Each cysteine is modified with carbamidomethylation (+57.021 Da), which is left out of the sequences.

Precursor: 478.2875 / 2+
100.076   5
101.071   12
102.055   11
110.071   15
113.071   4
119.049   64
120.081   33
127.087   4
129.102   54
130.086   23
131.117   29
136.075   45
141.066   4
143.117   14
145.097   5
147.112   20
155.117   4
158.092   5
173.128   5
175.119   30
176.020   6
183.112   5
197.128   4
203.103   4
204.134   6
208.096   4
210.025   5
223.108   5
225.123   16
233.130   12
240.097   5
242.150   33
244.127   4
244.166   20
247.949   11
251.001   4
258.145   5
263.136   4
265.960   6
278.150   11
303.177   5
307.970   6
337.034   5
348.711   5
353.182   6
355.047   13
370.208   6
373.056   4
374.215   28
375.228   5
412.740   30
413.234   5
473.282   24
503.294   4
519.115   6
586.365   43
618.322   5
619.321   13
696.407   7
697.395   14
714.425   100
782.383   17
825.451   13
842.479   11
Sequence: IQQLVAQR
Match probability: 99%
Alternatives: n/a
PTMs: none
Theoretical neutral mass: 954.5611 Da
Precursor mass error: -0.6 ppm
Backbone bonds with an ion: 7 of 7
Protein match: ribonuclease Z (DDB_G0277337, B0G112)
Organism: Dictyostelium discoideum
Fragment annotation:
mz,ion
175.119,y1
303.177,y2
374.215,y3
473.282,y4
586.365,y5
714.425,y6
842.479,y7
242.150,b2
370.208,b3
158.092,y1-NH3
697.395,y6-NH3
825.451,y7-NH3
413.234,y7-NH3^2+
225.123,b2-NH3
353.182,b3-NH3
101.071,imm. Q

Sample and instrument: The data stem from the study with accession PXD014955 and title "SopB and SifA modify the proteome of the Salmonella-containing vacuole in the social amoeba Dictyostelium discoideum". The study covers Dictyostelium discoideum and Salmonella enterica subsp. enterica serovar Typhimurium str. 14028S. Protein digestion was performed with trypsin. Run on Q Exactive, fragmented with HCD.